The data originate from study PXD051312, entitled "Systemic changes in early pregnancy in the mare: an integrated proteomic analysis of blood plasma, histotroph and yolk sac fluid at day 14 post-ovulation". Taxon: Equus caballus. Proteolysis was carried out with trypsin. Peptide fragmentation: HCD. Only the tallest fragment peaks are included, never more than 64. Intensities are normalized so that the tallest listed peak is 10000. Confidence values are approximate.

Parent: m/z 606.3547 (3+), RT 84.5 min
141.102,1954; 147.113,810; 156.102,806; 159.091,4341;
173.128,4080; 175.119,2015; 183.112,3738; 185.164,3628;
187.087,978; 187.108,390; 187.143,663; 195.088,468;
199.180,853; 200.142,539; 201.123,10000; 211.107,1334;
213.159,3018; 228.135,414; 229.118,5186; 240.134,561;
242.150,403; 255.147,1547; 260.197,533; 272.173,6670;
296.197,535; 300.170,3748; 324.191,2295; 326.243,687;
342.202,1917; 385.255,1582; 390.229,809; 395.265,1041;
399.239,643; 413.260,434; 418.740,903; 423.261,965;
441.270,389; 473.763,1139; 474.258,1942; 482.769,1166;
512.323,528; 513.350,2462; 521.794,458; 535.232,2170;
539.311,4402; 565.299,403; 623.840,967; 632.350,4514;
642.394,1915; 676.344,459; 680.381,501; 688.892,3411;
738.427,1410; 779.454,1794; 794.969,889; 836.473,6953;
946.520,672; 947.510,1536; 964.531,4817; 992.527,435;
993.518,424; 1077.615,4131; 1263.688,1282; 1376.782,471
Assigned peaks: 159.091 [immonium W], 175.119 [y1], 185.164 [internal-VL-CO], 195.088 [internal-GH], 201.123 [a2], 211.107 [b2-H2O], 213.159 [internal-VL], 229.118 [b2], 242.150 [internal-LQ], 255.147 [y2-NH3], 272.173 [y2], 300.170 [internal-LW], 324.191 [b3-H2O], 326.243 [internal-LVL], 342.202 [b3], 385.255 [y3], 390.229 [y6++], 399.239 [internal-VLW], 418.740 [y7++], 423.261 [b4-H2O], 441.270 [b4], 473.763 [y8-H2O++], 474.258 [y8-NH3++], 482.769 [y8++], 512.323 [internal-LVLW], 513.350 [y4], 539.311 [y9++], 623.840 [y10-NH3++], 632.350 [y10++], 642.394 [y5], 680.381 [y11-NH3++], 688.892 [y11++], 738.427 [y12++], 779.454 [y6], 794.969 [y13++], 836.473 [y7], 946.520 [y8-H2O], 947.510 [y8-NH3], 964.531 [y8], 1077.615 [y9], 1263.688 [y10], 1376.782 [y11]
ID: EVLVLWLQGHEKLPR [99%]
Chemical formula: C85H137N23O21 | Error: +3.5 ppm | Cleavages seen: 13 of 14 | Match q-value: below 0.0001 | Measured neutral mass: 1816.042 Da | Residues whose order the peaks leave open: E1-V2